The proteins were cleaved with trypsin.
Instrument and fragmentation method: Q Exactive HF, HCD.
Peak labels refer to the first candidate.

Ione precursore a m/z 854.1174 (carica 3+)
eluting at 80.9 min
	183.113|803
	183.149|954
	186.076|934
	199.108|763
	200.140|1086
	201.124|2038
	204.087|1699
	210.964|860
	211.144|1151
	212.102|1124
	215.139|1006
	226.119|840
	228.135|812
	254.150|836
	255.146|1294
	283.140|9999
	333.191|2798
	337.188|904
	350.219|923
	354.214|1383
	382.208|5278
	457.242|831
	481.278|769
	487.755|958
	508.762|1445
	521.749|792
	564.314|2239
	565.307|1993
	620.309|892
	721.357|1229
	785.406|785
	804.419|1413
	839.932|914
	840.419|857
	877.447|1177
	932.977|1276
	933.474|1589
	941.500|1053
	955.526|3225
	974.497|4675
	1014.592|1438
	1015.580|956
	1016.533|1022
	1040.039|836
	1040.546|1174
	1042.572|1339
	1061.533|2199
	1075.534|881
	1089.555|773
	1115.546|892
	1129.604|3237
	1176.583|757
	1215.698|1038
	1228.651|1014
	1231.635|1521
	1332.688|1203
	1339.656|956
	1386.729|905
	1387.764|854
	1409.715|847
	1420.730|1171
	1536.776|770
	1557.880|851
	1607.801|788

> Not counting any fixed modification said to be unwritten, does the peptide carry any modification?
No.

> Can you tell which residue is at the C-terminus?
K, that is, lysine.

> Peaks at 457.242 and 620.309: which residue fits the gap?
The match is tyrosine (Y): gap 163.067, residue mass 163.063.

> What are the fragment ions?
y3 +YFK: 457.242
y4 +Y: 620.309
y5 +T: 721.357
y7 +GV: 877.447
y8 +P: 974.497
y8++: 487.755
y9 +S: 1061.533
y11 +GL: 1231.635
y12 +T: 1332.688
b2 +LP: 211.144
b10: 1129.604
b10++: 565.307
b13 +VTG: 1386.729
a2: 183.149
int(PGV): 254.150

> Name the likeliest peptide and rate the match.
LPISRNTFAEVTGLSPGVTYYFK
Assignment confidence: very high, 99%

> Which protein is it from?
Fibronectin (FN1, P02751), residues 954 to 976.